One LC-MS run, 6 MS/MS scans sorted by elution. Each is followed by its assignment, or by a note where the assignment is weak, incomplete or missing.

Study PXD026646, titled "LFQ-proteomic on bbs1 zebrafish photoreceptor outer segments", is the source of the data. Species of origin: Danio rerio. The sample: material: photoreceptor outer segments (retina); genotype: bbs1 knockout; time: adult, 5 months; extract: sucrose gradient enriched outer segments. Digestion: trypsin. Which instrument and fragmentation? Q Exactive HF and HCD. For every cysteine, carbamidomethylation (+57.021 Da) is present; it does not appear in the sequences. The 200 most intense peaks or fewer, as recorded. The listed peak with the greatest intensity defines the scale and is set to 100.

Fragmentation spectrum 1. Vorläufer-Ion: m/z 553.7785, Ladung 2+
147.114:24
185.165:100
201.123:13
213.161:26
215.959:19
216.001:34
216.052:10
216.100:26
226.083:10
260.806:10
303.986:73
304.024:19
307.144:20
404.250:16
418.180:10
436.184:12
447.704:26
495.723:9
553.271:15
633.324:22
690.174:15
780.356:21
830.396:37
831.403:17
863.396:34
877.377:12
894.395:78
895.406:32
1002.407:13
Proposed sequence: VINM[Oxidation]NDASVK
Confidence: 0.90
Next best: none in contention
PTMs: oxidation on M4
Theoretical neutral mass: 1105.5438 Da
Intensity explained: 47%
Backbone bonds with an ion: 5 of 9
Protein match: Mitochondrial import receptor subunit TOM70 (tomm70a, Q6PBY6)
Organism: Danio rerio
Observed mass: 1105.542 Da
Peak assignments:
185.165: a2
894.395: y8
895.406: y8 iso1
213.161: b2
447.704: y8^2+
147.114: y1
633.324: y6
780.356: y7
404.250: y4
877.377: y8-17

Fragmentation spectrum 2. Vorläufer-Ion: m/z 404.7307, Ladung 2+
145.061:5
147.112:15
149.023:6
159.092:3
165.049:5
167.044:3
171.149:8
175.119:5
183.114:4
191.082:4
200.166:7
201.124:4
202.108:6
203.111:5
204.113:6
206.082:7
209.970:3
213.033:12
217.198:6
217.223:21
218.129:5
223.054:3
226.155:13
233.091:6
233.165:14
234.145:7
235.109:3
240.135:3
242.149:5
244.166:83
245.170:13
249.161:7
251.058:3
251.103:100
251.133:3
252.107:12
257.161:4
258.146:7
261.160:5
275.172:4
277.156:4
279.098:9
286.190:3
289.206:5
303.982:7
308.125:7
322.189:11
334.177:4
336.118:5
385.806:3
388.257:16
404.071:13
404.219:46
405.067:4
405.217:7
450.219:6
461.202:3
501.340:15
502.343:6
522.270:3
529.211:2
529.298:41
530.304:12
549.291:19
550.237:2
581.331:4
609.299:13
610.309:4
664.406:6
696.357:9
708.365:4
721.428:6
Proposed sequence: SGYILQK
Confidence: 0.90
Next best: none in contention
PTMs: none
Theoretical neutral mass: 807.4491 Da
Intensity explained: 12%
Backbone bonds with an ion: 6 of 6
Protein match: Protein Z, vitamin K-dependent plasma glycoprotein a (proza, F1Q5S2)
Organism: Danio rerio
Observed mass: 807.447 Da
Peak assignments:
388.257: y3
147.112: y1
501.340: y4
258.146: y2-17
308.125: b3
664.406: y5
721.428: y6
502.343: y4 iso1
145.061: b2
257.161: y2-18
275.172: y2

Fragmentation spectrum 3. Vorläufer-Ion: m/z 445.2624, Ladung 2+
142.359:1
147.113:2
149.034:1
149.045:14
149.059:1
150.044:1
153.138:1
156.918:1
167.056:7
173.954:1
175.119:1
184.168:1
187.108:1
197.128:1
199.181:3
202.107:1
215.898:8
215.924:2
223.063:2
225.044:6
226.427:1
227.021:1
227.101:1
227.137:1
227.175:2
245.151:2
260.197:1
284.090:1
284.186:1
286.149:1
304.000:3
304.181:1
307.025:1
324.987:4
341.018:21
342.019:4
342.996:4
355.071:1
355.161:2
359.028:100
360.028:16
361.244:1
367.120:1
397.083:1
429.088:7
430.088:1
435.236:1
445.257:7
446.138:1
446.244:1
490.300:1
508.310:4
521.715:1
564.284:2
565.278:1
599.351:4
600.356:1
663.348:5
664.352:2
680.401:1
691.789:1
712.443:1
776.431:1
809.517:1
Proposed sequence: LLVEM[Oxidation]LR
Confidence: 0.85
Next best: none in contention
PTMs: oxidation on M5
Theoretical neutral mass: 888.5103 Da
Intensity explained: 9%
Backbone bonds with an ion: 5 of 6
Protein match: Pro-FMRFamide-related neuropeptide FF like isoform X1 (npffl, A0AB32U370)
Organism: Danio rerio
Observed mass: 888.510 Da
Peak assignments:
663.348: y5
599.351: y5-64
199.181: a2
227.175: b2
564.284: y4
664.352: y5 iso1
175.119: y1
600.356: y5-64 iso1
776.431: y6
435.236: y3

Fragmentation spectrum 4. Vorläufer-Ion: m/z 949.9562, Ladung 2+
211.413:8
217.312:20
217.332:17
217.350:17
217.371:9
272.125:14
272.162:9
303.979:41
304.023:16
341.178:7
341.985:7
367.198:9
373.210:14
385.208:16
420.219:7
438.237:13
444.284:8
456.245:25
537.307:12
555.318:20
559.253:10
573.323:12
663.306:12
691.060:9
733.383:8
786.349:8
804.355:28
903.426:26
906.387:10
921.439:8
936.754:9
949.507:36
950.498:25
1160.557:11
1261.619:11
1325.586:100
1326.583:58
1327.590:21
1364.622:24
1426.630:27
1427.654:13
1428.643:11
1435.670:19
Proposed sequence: no peptide assigned
Observed mass: 1897.898 Da

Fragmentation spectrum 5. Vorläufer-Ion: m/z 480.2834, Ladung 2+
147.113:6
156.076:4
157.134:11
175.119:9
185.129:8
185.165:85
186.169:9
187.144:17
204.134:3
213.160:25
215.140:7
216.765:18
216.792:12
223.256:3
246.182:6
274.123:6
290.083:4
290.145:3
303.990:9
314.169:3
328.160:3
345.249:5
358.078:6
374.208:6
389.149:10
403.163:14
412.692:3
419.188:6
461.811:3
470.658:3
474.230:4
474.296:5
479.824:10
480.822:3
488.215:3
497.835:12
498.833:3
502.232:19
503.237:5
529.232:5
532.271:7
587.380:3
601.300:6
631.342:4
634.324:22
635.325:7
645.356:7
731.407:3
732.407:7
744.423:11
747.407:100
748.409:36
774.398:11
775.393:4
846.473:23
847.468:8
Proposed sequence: LVLCEVVK
Confidence: 0.98
Next best: none in contention
PTMs: only the fixed ones
Theoretical neutral mass: 958.5521 Da
Intensity explained: 62%
Backbone bonds with an ion: 7 of 7
Protein match: Glutamine synthetase (glula, Q7T2P7)
Organism: Danio rerio
Observed mass: 958.552 Da
Peak assignments:
747.407: y6
185.165: a2
748.409: y6 iso1
213.160: b2
846.473: y7
634.324: y5
502.232: internal VLCE
403.163: internal LCE
389.149: internal CEV
186.169: a2 iso1
635.325: y5 iso1
374.208: y6^2+
274.123: internal LC
246.182: y2
147.113: y1
503.237: internal VLCE iso1
474.296: y4
345.249: y3
290.083: internal CE
488.215: internal CEVV

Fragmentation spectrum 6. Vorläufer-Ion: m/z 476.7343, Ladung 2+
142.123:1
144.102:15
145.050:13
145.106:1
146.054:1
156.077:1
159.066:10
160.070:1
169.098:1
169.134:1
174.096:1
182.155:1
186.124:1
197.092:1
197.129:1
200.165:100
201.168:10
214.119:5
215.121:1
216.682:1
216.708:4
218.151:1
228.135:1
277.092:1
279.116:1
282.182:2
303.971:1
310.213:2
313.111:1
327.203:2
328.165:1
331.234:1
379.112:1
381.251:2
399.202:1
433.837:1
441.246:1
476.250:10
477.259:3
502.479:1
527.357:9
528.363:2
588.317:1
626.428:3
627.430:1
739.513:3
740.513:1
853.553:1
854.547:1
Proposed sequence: no peptide assigned
Observed mass: 951.454 Da